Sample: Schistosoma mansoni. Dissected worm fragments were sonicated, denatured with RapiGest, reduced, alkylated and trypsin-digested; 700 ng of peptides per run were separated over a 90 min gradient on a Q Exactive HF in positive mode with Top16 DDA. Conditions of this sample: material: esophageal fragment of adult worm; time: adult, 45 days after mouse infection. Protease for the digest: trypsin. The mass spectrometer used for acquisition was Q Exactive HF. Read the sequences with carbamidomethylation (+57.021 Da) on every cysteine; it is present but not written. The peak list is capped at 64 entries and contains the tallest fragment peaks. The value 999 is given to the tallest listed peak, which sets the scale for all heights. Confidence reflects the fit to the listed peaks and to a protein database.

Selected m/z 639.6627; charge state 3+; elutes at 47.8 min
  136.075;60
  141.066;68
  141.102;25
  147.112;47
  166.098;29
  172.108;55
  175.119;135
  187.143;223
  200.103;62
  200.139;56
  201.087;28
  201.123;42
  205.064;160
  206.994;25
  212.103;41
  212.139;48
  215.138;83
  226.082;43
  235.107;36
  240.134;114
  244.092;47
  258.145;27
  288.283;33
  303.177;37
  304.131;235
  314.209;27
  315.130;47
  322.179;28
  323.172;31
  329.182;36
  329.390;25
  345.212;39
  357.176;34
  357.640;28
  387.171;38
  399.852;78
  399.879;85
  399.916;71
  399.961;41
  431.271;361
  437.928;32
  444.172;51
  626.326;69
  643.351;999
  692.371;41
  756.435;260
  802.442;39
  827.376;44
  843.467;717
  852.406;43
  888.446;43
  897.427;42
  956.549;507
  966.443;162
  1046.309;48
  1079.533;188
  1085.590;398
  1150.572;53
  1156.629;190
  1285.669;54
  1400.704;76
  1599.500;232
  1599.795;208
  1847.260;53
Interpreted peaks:
175.119	y1+
303.177	y2+
431.271	y3+
643.351	y5+
322.179	y5++
756.435	y6+
843.467	y7+
956.549	y8+
1085.590	y9+
1156.629	y10+
1285.669	y11+
205.064	b2+
304.131	b3+
626.326	y5-NH3+
141.066	b2-CH4SO+
240.134	b3-CH4SO+
387.171	b4-H2O+
897.427	b9-CH4SO+
187.143	internal TL-CO
201.087	internal EA
201.123	internal VT
215.138	internal TL
226.082	internal NE-H2O
244.092	internal NE
258.145	internal GVT
314.209	internal VTL
315.130	internal NEA
329.182	internal TLN
357.176	internal LNE
444.172	internal NEAE
Peptide call: M[Oxidation]GVTLNEAELSLPDKQR - 99%
Theoretical neutral mass: 1915.9673 Da; Mass error: -0.6 ppm; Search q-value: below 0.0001; Protein match: Tr-type G domain-containing protein (A0A5K4F8X9); Residues: 311-327; Taxon: Schistosoma mansoni; Stretches of unproven order: M1-G2, T4-N6, P13-D14